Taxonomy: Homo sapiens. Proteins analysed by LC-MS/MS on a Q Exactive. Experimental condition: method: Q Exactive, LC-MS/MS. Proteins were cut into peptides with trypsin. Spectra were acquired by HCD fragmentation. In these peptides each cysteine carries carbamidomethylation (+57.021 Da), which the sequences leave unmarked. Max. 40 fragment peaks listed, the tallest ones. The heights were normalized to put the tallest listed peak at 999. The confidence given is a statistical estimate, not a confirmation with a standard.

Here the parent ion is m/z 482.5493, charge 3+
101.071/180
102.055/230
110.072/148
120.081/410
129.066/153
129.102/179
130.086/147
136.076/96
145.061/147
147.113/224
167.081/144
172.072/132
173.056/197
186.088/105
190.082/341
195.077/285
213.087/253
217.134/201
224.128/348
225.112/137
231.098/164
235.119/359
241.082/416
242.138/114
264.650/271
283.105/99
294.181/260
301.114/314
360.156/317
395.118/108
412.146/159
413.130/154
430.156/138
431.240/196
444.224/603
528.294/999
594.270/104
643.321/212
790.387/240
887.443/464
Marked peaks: y1 +K at 147.11, y2 +F at 294.18, y3 +H at 431.24, y4 +P at 528.29, y4^2+ at 264.65, y5 +D at 643.32, y6 +F at 790.39, y7 +P at 887.44, y7^2+ at 444.22, y1-H2O at 129.10, y1-NH3 at 130.09, b2-H2O at 241.08, b4-H2O at 413.13, a1 at 102.06, a2 at 231.10, int(N[Deamidated]G-CO) at 145.06, int(N[Deamidated]G) at 173.06, int(GQ) at 186.09, int(DP) at 213.09, int(PH) at 235.12, int(N[Deamidated]GQ) at 301.11, int(PFD) at 360.16, int(EN[Deamidated]GQ) at 430.16, int(PFDPH) at 594.27, imm Q at 101.07, imm H at 110.07, imm F at 120.08
Peptide: EEN[Deamidated]GQPFDPHFK
Reliability: moderate, 65%
Runners-up: EENGQ[Deamidated]PFDPHFK (very low, 35%)
The fragments leave the site open.
Source protein: Cytochrome P450 2J2 (CYP2J2, P51589)
Location: 172-183
Species: Homo sapiens
Precursor neutral mass: 1444.626 Da